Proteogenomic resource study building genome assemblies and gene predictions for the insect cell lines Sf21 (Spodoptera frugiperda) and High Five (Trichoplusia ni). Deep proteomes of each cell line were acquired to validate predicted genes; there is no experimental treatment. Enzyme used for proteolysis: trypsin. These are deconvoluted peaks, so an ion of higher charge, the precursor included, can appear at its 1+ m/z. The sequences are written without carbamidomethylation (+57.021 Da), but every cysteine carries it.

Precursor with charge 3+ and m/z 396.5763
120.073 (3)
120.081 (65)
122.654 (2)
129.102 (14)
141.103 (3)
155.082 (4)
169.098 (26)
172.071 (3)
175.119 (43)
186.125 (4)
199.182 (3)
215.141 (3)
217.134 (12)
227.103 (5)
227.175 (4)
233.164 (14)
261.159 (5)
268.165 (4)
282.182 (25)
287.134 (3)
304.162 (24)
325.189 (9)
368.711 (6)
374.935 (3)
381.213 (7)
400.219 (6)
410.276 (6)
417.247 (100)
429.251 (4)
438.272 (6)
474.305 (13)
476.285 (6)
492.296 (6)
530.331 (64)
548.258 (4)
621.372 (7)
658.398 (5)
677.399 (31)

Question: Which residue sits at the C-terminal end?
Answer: R (arginine).

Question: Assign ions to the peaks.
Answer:
ion	m/z
y1	175.119
y2	304.162
y3	417.247
y4	530.331
y5	677.399
b6	658.398
y2-NH3	287.134
y3-NH3	400.219
b4-NH3	381.213
int PA-CO	141.103
int PA	169.098
int IL-CO	199.182
int IL	227.175
int IF-CO	233.164
int IF	261.159
int PAI	282.182
int KPAI	410.276
int PAIF	429.251
imm F	120.081

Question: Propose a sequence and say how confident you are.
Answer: TKPAIFILER
Confidence: near certain, 99%

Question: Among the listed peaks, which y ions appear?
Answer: y1, y2, y3, y4 and y5.